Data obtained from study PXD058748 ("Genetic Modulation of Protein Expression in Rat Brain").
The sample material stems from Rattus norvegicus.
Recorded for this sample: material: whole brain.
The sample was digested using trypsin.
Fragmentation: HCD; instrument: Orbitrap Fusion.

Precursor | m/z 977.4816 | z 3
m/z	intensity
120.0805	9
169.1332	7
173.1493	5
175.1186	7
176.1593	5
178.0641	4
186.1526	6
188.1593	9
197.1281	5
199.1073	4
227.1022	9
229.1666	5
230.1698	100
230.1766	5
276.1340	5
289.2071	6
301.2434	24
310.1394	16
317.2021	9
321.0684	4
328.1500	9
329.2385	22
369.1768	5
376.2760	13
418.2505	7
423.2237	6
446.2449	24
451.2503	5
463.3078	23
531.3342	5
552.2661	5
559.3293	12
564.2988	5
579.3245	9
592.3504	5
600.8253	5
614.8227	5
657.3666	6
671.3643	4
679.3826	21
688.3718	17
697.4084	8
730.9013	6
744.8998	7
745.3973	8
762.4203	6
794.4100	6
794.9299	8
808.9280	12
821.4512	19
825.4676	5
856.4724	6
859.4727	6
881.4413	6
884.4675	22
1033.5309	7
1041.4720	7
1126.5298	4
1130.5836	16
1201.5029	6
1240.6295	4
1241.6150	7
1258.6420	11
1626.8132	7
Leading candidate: [+229.1629]-SEIEGRPETIFQLC[+57.0215]C[+57.0215]SDSESK[+229.1629]
Conf.: 0.99
Lower-ranked matches: n/a
PTMs: a TMT 6/10/11-plex tag on the N-terminus, carbamidomethylation on C14, carbamidomethylation on C15 and a TMT 6/10/11-plex tag on K21
Calculated mass: 2929.4203 Da
Error: +0.9 ppm
Bonds covered: 19 of 20
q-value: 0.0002
Precursor neutral mass: 2929.423 Da
What each peak is: 120.0805 imm(F) | 230.1698 cleaved tag | 289.2071 a1+ | 310.1394 int(PET-H2O) | 317.2021 b1+ | 328.1500 int(PET) | 376.2760 y1+ | 418.2505 a2+ | 446.2449 b2+ | 451.2503 b6++ | 463.3078 y2+ | 531.3342 a3+ | 559.3293 b3+ | 564.2988 b8++ | 592.3504 y3+ | 614.8227 b9++ | 671.3643 b10++ | 679.3826 y4+ | 688.3718 b4+ | 744.8998 b11++ | 745.3973 b5+ | 794.4100 y5+ | 808.9280 b12++ | 856.4724 b13-H2O++ | 881.4413 y6+ | 884.4675 b6-NH3+ | 1041.4720 y7+ | 1126.5298 b17++ | 1201.5029 y8+
Probably co-isolated: [+229.1629]-VPVGDQPPDIEYQIR (2+, m/z 978.03): 175.1186 y1+ | 579.3245 y4+ | 697.4084 b5+ | 821.4512 y6+ | 825.4676 b6+ | 1033.5309 y8+ | 1130.5836 y9+ | 1258.6420 y10+ | 1626.8132 y14+